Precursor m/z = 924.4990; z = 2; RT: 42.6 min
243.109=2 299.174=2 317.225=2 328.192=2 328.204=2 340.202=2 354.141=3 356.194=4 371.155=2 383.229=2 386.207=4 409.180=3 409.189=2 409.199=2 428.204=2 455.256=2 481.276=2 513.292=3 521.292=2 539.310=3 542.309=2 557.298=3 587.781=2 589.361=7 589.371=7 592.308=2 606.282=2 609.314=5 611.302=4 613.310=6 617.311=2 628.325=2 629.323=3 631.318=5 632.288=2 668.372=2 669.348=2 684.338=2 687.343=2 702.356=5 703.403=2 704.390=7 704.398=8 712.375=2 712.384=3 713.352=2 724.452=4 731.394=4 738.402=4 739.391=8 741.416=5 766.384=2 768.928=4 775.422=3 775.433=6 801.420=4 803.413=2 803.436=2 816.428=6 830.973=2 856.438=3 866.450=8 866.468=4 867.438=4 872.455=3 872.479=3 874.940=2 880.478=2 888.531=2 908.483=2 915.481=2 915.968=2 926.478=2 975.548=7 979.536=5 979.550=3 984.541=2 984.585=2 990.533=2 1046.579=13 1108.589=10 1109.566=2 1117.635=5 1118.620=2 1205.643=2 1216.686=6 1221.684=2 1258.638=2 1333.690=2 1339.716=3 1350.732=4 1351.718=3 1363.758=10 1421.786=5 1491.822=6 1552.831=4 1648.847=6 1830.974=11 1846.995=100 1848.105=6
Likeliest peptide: GGAGLQFVAASIAN[+0.9840]SGLKGK isolated at M+1
Assignment confidence: 90%
Also possible: none
Calculated mass: 1845.9949 Da
Backbone bonds with an ion: 11 of 19
Observed mass: 1846.983 Da (M+1 peak)
Order not fixed by the main ion series: G1-G4, S15-K20
Marked peaks: 589.371 y6, 704.390 y7, 775.433 y8, 888.531 y9, 975.548 y10, 1046.579 y11, 1117.635 y12, 1216.686 y13, 1363.758 y14, 1491.822 y15, 243.109 b4, 356.194 b5, 631.318 b7, 801.420 b9, 872.455 b10, 1258.638 b14, 613.310 b7-H2O, 712.375 b8-H2O, 713.352 b8-NH3, 915.481 precursor-NH3 2+, 1846.995 precursor

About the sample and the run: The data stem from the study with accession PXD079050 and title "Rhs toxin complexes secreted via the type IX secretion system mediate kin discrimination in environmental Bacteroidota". Sample origin: Chryseobacterium nematophagum. Experimental condition: material: culture supernatant (secreted proteins); genotype: wild type; time: overnight culture; extract: TCA precipitation. The enzyme used for digestion was trypsin. The data come from timsTOF HT.